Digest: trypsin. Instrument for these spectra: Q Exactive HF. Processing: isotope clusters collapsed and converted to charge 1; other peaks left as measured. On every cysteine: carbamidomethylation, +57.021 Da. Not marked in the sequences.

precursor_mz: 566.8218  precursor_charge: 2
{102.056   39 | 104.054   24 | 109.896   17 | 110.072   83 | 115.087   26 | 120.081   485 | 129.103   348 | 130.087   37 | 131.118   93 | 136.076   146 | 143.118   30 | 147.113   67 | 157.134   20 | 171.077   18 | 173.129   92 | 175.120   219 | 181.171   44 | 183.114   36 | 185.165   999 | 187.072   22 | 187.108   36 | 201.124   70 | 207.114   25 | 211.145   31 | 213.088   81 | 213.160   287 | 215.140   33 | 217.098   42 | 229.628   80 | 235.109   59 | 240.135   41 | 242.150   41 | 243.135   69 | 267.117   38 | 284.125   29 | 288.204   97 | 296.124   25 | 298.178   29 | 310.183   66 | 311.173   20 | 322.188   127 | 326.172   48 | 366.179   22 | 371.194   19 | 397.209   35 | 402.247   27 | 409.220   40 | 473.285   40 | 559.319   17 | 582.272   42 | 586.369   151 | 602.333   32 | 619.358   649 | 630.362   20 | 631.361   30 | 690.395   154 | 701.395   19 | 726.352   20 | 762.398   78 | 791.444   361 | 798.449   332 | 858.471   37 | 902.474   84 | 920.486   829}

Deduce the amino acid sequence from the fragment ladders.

For the precursor at m/z 566.8218 in charge state 2+, the neutral mass is 1131.629 Da.

y series, C-terminal end first, starting from the mass of water plus a proton (19.018):
y1 175.120: +156.102 = R
y2 322.188: +147.068 = F
y3 409.220: +87.032 = S
y5 619.358: +210.138 = possibly L/I + P
y6 690.395: +71.037 = A
y7 791.444: +101.049 = T
y8 920.486: +129.042 = E
The last y ion falls 212.15 short of MH+, which corresponds to possibly L/I + V

Result: [212.15 Da]ETA[210.138 Da]SFR, incomplete where a mass is shown.

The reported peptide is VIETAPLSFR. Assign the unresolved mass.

VI accounts for the 212.15 gap (calc. 212.152).
PL accounts for the 210.138 gap (calc. 210.137).
The peptide's calculated mass is 1131.629 Da.

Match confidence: 0.99
What each peak is:
- y1 +R, 175.120
- y2 +F, 322.188
- y3 +S, 409.220
- y5 +PL, 619.358
- y5++, 310.183
- y6 +A, 690.395
- y7 +T, 791.444
- y8 +E, 920.486
- b2 +VI, 213.160
- y5-NH3, 602.333
- y8-H2O, 902.474
- a2, 185.165
- LS-CO internal, 173.129
- LS-H2O internal, 183.114
- LS internal, 201.124
- SF-CO internal, 207.114
- PL internal, 211.145
- IE-CO internal, 215.140
- SF-H2O internal, 217.098
- SF internal, 235.109
- IE internal, 243.135
- PLS internal, 298.178
- Imm-E, 102.056
- Imm-F, 120.081